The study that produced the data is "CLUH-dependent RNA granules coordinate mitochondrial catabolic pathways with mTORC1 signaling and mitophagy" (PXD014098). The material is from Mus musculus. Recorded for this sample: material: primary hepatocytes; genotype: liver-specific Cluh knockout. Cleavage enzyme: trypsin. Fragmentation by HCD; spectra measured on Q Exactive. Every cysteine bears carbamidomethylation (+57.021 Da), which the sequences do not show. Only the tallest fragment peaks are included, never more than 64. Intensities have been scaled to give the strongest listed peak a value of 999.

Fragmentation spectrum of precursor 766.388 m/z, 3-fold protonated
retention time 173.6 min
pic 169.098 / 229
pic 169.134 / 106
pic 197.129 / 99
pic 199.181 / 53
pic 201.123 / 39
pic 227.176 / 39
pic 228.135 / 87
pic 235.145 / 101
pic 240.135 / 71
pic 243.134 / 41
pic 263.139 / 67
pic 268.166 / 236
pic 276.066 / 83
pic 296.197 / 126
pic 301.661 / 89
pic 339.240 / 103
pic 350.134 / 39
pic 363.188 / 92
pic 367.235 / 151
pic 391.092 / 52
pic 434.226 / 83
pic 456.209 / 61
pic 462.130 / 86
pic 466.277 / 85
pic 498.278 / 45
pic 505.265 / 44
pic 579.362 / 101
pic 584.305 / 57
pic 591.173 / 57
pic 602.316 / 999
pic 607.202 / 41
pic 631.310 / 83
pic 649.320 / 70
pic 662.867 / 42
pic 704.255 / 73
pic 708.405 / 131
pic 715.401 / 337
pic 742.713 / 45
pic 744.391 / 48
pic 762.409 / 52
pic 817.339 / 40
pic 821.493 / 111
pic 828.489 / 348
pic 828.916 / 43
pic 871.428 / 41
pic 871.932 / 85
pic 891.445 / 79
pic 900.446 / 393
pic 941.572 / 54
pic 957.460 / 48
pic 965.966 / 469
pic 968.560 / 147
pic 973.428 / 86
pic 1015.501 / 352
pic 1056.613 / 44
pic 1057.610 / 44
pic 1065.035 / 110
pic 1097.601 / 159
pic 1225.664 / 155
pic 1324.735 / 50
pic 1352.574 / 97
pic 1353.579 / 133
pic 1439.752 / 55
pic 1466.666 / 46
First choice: APVVMGSSEDVQEFLEIYRK
Estimated probability: 99%
Modified residues: none
Intensity explained: 51%
Cleavages seen: 15 of 19
Organism: Mus musculus
Measured neutral mass: 2296.142 Da
Order taken from the database: S7-E9, Y18-K20
Ion assignments:
- 965.966: y16(2+)
- 900.446: y15(2+)
- 1015.501: y17(2+)
- 268.166: b3
- 169.098: b2
- 1097.601: y8
- 1225.664: y9
- 367.235: b4
- 968.560: y7
- 708.405: y5
- 296.197: internal-PVV
- 821.493: y6
- 1065.035: y18(2+)
- 169.134: internal-PV-CO
- 339.240: a4
- 579.362: y4
- 197.129: internal-PV
- 228.135: internal-VQ
- 973.428: b10
- 466.277: y3
- 871.932: y14(2+)
- 891.445: y15-H2O(2+)
- 1439.752: y11
- 1324.735: y10
- 957.460: y16-NH3(2+)
- 742.713: y19(3+)
- 498.278: b5
- 662.867: y10(2+)
- 243.134: internal-LE